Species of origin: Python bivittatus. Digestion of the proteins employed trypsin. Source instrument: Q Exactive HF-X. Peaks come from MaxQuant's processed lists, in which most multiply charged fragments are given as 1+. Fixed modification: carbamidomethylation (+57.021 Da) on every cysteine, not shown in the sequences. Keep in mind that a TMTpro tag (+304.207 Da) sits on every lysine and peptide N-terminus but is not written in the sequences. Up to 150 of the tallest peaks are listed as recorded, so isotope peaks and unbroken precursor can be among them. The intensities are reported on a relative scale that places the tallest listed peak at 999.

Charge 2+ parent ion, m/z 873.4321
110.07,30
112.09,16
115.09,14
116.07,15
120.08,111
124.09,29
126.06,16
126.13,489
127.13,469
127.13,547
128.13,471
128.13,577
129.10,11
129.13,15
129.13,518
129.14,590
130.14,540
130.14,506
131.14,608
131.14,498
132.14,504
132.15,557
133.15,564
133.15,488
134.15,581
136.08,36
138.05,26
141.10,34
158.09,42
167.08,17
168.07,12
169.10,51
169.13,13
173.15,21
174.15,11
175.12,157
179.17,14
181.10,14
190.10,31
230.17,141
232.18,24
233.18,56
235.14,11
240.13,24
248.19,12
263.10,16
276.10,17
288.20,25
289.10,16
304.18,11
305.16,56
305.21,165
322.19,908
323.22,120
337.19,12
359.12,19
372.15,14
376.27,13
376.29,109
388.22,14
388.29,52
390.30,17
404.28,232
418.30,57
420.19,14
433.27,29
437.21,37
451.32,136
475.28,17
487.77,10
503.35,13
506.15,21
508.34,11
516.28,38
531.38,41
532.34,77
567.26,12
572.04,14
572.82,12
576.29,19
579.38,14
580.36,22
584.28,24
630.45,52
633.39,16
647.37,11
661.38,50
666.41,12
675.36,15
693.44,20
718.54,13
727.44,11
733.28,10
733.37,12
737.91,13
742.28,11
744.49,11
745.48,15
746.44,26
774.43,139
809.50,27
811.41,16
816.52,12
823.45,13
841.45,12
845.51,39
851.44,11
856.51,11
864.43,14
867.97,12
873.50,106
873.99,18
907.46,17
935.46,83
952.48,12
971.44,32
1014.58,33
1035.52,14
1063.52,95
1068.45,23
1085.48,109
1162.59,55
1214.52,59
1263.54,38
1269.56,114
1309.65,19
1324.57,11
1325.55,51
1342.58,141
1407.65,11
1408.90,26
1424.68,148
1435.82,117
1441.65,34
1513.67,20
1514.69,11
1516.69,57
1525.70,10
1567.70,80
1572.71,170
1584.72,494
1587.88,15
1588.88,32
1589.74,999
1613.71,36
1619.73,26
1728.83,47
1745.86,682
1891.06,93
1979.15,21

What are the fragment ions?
{"175.12": "y1 +R", "322.19": "y2 +F", "437.21": "y3 +D", "584.28": "y4 +F", "811.41": "y6 +QV", "971.44": "y7 +C", "1085.48": "y8 +N", "1214.52": "y9 +E", "1342.58": "y10 +Q", "404.28": "b1 +V", "532.34": "b2 +Q", "661.38": "b3 +E", "935.46": "b5 +NC", "1063.52": "b6 +Q", "1162.59": "b7 +V", "1309.65": "b8 +F", "1424.68": "b9 +D", "158.09": "y1-NH3", "304.18": "y2-H2O", "305.16": "y2-NH3", "420.19": "y3-NH3", "567.26": "y4-NH3", "1068.45": "y8-NH3", "1324.57": "y10-H2O", "1325.55": "y10-NH3", "1407.65": "b9-NH3", "376.29": "a1", "633.39": "a3", "907.46": "a5", "1035.52": "a6", "864.43": "p-H2O++", "1745.86": "p", "372.15": "internal QEN", "112.09": "imm R-NH3", "120.08": "imm F", "305.21": "intact tag", "126.13": "reporter ion", "127.13": "reporter ion", "127.13": "reporter ion", "128.13": "reporter ion", "128.13": "reporter ion", "129.13": "reporter ion", "129.13": "reporter ion", "129.14": "reporter ion", "130.14": "reporter ion", "130.14": "reporter ion", "131.14": "reporter ion", "131.14": "reporter ion", "132.14": "reporter ion", "132.15": "reporter ion", "133.15": "reporter ion", "133.15": "reporter ion", "134.15": "reporter ion"}

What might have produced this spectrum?
VQENCQVFDFR, 99%